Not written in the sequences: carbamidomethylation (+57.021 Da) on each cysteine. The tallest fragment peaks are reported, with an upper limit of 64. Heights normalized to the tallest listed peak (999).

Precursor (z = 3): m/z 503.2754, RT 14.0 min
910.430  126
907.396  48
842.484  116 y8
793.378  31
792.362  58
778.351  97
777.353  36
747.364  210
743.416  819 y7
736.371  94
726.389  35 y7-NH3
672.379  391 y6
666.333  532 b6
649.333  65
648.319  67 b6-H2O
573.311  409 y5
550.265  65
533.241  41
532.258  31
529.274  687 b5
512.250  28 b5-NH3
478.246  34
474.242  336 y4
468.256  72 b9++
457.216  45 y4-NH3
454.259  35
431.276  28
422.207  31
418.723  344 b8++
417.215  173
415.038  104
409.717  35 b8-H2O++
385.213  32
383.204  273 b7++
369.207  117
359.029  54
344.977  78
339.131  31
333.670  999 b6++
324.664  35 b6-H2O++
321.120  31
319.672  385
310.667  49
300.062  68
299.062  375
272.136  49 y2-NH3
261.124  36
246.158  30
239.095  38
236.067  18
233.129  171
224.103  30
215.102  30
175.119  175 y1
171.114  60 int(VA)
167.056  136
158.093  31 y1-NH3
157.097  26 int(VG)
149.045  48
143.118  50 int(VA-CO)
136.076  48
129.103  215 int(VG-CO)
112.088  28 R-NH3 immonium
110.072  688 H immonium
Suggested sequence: RVTGDHVAVVGQNR [99%]
Modified residues: none; Molecular formula: C62H106N24O20; Precursor error: +1.9 ppm; Backbone bonds with an ion: 7 of 13; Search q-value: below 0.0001; Observed mass: 1506.804 Da; Stretches of unproven order: R1-D5, G11-N13

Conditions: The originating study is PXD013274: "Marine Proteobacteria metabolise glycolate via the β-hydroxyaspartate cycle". Species: Paracoccus denitrificans PD1222. Recorded for this sample: strain: PD1222; material: cells; time: mid-exponential phase; extract: SDS lysate, tryptic peptides (SP3). Digestion enzyme: trypsin. MS used: Q Exactive.